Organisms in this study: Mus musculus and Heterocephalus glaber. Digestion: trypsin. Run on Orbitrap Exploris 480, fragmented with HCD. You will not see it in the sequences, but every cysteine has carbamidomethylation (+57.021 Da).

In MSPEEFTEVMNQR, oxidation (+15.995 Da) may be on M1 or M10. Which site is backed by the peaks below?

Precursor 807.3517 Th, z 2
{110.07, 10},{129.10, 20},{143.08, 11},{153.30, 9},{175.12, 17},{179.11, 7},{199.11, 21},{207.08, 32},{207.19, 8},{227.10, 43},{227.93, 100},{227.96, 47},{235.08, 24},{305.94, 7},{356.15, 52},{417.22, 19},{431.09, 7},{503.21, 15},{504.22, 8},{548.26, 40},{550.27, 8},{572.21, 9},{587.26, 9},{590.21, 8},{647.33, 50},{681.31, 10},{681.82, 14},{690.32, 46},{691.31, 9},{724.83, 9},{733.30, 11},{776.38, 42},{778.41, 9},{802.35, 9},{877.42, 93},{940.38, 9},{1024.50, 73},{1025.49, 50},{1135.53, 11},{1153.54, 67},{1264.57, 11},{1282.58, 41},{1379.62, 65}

The evidence from y7 at 877.42, y8 at 1024.50 and y9 at 1153.54 fits M1 and not M10. site: M1 | peptide: M(ox)SPEEFTEVMNQR.

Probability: 99%
Marked peaks: 175.12 y1, 417.22 y3, 548.26 y4, 647.33 y5, 776.38 y6, 877.42 y7, 1024.50 y8, 1153.54 y9, 1282.58 y10, 1379.62 y11, 690.32 y11++, 235.08 b2, 590.21 b5, 1135.53 y9-H2O, 1264.57 y10-H2O, 681.31 y11-H2O++, 681.82 y11-NH3++, 724.83 y12-H2O++, 572.21 b5-H2O, 207.08 a2, 199.11 int(PE-CO), 227.10 int(PE), 356.15 int(PEE), 503.21 int(PEEF), 733.30 int(PEEFTE)